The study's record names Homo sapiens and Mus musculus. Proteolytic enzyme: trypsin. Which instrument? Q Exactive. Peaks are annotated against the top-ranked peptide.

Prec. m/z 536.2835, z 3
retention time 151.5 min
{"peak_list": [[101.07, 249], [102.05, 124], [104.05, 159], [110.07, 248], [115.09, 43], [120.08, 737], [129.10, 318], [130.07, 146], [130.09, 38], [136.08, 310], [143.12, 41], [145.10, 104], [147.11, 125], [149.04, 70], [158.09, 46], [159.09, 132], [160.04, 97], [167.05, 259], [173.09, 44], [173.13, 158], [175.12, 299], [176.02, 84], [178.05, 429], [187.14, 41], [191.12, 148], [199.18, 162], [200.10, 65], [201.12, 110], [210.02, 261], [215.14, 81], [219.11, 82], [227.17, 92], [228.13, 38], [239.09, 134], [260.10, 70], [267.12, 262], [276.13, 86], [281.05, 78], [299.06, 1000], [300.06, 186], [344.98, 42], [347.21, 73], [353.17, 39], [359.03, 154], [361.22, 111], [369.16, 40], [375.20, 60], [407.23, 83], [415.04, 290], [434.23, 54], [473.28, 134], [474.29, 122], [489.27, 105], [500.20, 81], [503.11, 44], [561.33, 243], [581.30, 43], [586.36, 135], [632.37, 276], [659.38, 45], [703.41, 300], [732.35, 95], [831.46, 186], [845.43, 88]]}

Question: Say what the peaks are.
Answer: y1 +R at 175.12; y3 +SV at 361.22; y5 +SI at 561.33; y6 +A at 632.37; y7 +A at 703.41; y8 +Q at 831.46; b2 +FA at 219.11; b3 +G at 276.13; b4 +V at 375.20; y1-NH3 at 158.09; y8-H2O²⁺ at 407.23; a2 at 191.12; a4 at 347.21; int(AGV) at 228.13; immonium Q at 101.07; immonium M at 104.05; immonium F at 120.08

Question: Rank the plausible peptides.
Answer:
1) FAGVMQAAQAASISVR (99%)